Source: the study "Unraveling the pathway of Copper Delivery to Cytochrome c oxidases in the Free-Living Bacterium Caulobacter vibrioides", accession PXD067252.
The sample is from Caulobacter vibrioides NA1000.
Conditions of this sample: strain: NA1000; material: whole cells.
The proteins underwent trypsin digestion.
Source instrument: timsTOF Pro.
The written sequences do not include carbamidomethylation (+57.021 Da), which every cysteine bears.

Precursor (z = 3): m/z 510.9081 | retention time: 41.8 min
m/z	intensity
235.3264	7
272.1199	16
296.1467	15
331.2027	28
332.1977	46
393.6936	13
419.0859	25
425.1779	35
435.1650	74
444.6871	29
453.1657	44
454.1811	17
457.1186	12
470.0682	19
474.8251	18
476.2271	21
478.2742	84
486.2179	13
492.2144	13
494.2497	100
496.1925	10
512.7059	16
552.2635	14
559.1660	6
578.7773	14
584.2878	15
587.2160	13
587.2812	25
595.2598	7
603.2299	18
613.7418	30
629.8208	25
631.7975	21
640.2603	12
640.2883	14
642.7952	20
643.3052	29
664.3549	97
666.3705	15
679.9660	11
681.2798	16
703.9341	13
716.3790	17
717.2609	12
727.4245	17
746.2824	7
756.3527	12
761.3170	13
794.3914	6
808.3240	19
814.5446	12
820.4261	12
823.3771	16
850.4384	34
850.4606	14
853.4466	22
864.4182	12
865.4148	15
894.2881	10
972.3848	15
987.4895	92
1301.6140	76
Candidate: DLEADHWWFVGR
ID confidence: 99%
Monoisotopic mass: 1529.7052 Da; Mass error: -1.8 ppm; Cleavages seen: 6 of 11; Protein match: Methyltransferase (CCNA_02985, A0A0H3CAG4); Species: Caulobacter vibrioides
Identified fragments:
m/z 331.2027: y3
m/z 478.2742: y4
m/z 664.3549: y5
m/z 850.4384: y6
m/z 987.4895: y7
m/z 494.2497: y7 2+
m/z 587.2812: y9 2+
m/z 681.2798: b6
m/z 642.7952: y10-H2O 2+
m/z 425.1779: b7-H2O 2+